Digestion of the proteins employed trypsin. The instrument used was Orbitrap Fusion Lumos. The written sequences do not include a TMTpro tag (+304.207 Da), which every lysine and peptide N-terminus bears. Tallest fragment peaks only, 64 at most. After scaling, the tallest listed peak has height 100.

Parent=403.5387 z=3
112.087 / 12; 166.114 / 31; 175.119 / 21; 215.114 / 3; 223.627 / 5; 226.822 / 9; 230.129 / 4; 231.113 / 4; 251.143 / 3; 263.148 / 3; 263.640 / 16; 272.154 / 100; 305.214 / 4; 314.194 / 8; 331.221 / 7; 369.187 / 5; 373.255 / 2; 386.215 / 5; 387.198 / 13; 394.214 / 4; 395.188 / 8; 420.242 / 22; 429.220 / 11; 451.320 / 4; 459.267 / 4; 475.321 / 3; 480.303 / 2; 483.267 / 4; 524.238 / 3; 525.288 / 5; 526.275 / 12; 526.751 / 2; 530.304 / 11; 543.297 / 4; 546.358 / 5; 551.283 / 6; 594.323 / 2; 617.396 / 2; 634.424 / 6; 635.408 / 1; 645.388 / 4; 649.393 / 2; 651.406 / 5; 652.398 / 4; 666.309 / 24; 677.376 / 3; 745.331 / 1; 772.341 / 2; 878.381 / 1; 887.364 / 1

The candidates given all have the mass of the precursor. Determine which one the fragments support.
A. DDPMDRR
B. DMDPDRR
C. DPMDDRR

Choice B, DMDPDRR.

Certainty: almost certain, 99%
Assignments:
m/z 112.087: R-NH3 immonium
m/z 166.114: y2^2+
m/z 175.119: y1
m/z 215.114: y3-NH3^2+
m/z 223.627: y3^2+
m/z 263.148: y4-H2O^2+
m/z 263.640: y4-NH3^2+
m/z 272.154: y4^2+
m/z 305.214: tag ion
m/z 314.194: y2-NH3
m/z 331.221: y2
m/z 369.187: int PDR
m/z 395.188: y6^2+
m/z 420.242: b1
m/z 429.220: y3-NH3
m/z 525.288: y4-H2O
m/z 526.275: y4-NH3
m/z 543.297: y4
m/z 551.283: b2
m/z 666.309: b3
m/z 772.341: y6-NH3
m/z 878.381: b5